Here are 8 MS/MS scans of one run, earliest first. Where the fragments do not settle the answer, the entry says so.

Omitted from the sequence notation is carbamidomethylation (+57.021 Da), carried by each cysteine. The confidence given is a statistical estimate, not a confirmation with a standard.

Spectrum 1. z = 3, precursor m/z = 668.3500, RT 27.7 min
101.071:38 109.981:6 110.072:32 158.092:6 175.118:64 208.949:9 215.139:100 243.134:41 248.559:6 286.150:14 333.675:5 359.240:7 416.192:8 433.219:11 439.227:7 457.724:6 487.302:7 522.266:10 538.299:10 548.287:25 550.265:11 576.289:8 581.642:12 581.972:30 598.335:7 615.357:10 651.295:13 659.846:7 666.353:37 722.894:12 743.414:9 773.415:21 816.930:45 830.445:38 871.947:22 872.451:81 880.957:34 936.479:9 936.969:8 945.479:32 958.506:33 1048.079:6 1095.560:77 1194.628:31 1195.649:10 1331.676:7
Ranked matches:
  LEQSTLHVHQSQQQALR (prob. 0.99)
Formula: C84H139N29O28 | Monoisotopic mass: 2002.0344 Da | Share of listed intensity explained: 82% | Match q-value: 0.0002 | Organism: Homo sapiens | Neutral mass: 2002.028 Da
Fragment assignments: 175.118: y1 +R | 359.240: y3 +AL | 487.302: y4 +Q | 615.357: y5 +Q | 743.414: y6 +Q | 830.445: y7 +S | 958.506: y8 +Q | 1095.560: y9 +H | 548.287: y9^2+ | 1194.628: y10 +V | 1331.676: y11 +H | 666.353: y11^2+ | 722.894: y12^2+ +L | 773.415: y13^2+ +T | 816.930: y14^2+ +S | 880.957: y15^2+ +Q | 945.479: y16^2+ +E | 243.134: b2 +LE | 158.092: y1-17 | 598.335: y5-17 | 871.947: y15-18^2+ | 872.451: y15-17^2+ | 936.479: y16-18^2+ | 936.969: y16-17^2+ | 215.139: a2 | 439.227: internal-STLH | 101.071: imm(Q) | 110.072: imm(H)

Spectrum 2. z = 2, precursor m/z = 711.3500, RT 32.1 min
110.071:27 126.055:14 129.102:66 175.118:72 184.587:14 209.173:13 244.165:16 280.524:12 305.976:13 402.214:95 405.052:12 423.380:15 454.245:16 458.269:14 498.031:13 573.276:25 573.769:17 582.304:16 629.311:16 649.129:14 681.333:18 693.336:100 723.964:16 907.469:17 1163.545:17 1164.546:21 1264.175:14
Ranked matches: no peptide assigned
Neutral mass: 1420.685 Da

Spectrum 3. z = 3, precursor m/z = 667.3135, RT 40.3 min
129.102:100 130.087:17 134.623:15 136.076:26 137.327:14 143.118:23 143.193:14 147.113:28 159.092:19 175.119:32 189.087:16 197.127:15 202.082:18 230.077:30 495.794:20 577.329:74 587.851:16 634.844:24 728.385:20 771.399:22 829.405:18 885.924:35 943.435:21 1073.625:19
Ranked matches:
  NDNDSWDYTKPYLGRR (prob. 0.90)
Formula: C87H126N26O29 | Monoisotopic mass: 1998.9184 Da | Share of listed intensity explained: 50% | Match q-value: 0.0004 | Organism: Homo sapiens | Neutral mass: 1998.919 Da
Fragment assignments: 175.119: y1 +R | 495.794: y8^2+ | 577.329: y9^2+ +Y | 634.844: y10^2+ +D | 771.399: y12^2+ +SW | 885.924: y14^2+ +ND | 943.435: y15^2+ +D | 230.077: b2 +ND | 202.082: a2 | 136.076: imm(Y) | 159.092: imm(W)

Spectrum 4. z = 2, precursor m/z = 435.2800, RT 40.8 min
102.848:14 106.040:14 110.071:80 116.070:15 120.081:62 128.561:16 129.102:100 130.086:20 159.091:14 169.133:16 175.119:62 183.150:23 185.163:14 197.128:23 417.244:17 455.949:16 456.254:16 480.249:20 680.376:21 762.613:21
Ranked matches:
  KPKVEIR (prob. 0.30)
Neutral mass: 868.545 Da
Fragment assignments: 175.119: y1 +R | 417.244: y3 +EI

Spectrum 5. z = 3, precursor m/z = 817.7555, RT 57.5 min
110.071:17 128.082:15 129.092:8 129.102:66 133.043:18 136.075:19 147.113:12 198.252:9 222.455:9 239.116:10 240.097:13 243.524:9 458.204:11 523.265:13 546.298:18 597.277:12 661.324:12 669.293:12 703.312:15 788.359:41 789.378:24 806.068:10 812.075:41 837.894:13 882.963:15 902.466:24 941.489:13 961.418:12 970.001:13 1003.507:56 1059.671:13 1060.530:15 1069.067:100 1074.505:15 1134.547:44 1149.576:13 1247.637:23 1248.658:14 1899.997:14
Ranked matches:
  QQSDLDKYIILMTLQDRNEK (prob. 0.90)
Formula: C105H175N29O36S | Monoisotopic mass: 2450.2475 Da | Share of listed intensity explained: 48% | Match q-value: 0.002 | Organism: Homo sapiens | Neutral mass: 2450.245 Da
Fragment assignments: 147.113: y1 +K | 546.298: y4 +RNE | 661.324: y5 +D | 789.378: y6 +Q | 902.466: y7 +L | 1003.507: y8 +T | 1134.547: y9 +M | 1247.637: y10 +L | 129.102: y1-18 | 239.116: b2-18 | 240.097: b2-17 | 961.418: b8-17 | 1074.505: b9-17 | 812.075: prec-17^3+ | 136.075: imm(Y)

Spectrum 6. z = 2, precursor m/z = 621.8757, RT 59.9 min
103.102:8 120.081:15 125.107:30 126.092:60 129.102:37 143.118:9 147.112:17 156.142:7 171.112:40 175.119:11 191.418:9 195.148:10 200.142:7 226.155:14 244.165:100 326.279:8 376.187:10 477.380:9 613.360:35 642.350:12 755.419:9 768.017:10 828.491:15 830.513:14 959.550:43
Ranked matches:
  IGKNSLSVLSPK (prob. 0.90)
Formula: C55H99N15O17 | Monoisotopic mass: 1241.7343 Da | Share of listed intensity explained: 47% | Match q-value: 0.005 | Organism: Homo sapiens | Neutral mass: 1241.737 Da
Fragment assignments: 147.112: y1 +K | 244.165: y2 +P | 171.112: b2 +IG | 613.360: b6 | 129.102: y1-18 | 226.155: y2-18 | 143.118: a2

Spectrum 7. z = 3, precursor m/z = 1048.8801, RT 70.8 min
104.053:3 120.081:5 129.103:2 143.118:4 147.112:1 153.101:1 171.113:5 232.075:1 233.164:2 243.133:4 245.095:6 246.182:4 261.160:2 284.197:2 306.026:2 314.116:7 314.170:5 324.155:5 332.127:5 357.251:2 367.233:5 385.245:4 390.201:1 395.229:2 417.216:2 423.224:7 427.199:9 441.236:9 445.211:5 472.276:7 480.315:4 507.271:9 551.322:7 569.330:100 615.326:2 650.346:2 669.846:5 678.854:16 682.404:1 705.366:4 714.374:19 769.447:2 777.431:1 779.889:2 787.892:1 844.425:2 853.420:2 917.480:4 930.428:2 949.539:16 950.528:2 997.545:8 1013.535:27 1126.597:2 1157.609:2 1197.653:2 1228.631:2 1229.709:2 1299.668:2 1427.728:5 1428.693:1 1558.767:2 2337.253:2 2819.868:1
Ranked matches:
  AVLTIDEKGTEAAGAMFLEAIPM(+15.99)SIPPEVK (prob. 0.99)
Formula: C140H230N32O45S2 | Monoisotopic mass: 3143.6134 Da | Share of listed intensity explained: 86% | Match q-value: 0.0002 | Organism: Homo sapiens | Neutral mass: 3143.618 Da
Fragment assignments: 147.112: y1 +K | 246.182: y2 +V | 472.276: y4 +PE | 569.330: y5 +P | 682.404: y6 +I | 769.447: y7 +S | 1013.535: y9 +PM(+15.99) | 507.271: y9^2+ | 1197.653: y11 +AI | 171.113: b2 +AV | 284.197: b3 +L | 385.245: b4 +T | 1157.609: b11 | 1228.631: b12 +A | 1299.668: b13 +A | 650.346: b13^2+ | 678.854: b14^2+ +G | 1427.728: b15 +A | 714.374: b15^2+ | 1558.767: b16 +M | 779.889: b16^2+ | 853.420: b17^2+ +F | 129.103: y1-18 | 551.322: y5-18 | 949.539: y9-64 | 153.101: b2-18 | 367.233: b4-18 | 480.315: b5-18 | 669.846: b14-18^2+ | 705.366: b15-18^2+ | 844.425: b17-18^2+ | 143.118: a2 | 357.251: a4 | 233.164: internal-FL-28 | 243.133: internal-LE | 245.095: internal-PM(+15.99) | 261.160: internal-FL | 314.116: internal-PM(+15.99)S-18 | 314.170: internal-LEA | 324.155: internal-PPE | 332.127: internal-PM(+15.99)S | 390.201: internal-FLE | 395.229: internal-SIPP | 423.224: internal-PPEV | 445.211: internal-IPM(+15.99)S | 104.053: imm(M) | 120.081: imm(F)

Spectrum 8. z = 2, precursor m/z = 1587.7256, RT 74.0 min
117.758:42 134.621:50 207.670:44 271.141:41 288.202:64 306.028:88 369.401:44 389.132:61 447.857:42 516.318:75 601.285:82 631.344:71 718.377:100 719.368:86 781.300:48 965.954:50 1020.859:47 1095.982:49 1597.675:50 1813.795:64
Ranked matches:
  VIGESDIMQEFLSESDENYNGVSDVELR (prob. 0.60)
Neutral mass: 3173.437 Da
Fragment assignments: 288.202: y2 +LR | 516.318: y4 +VE | 631.344: y5 +D | 718.377: y6 +S | 601.285: b6 | 271.141: internal-NGV | 389.132: internal-GESD

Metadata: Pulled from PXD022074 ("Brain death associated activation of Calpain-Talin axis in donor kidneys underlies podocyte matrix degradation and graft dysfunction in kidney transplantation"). The origin of the sample is Homo sapiens. Sample details: run type: fraction series; material: kidney cortex biopsy, pooled; fraction: gel slice 12. Protease for the digest: trypsin. The peptides were measured on Q Exactive HF.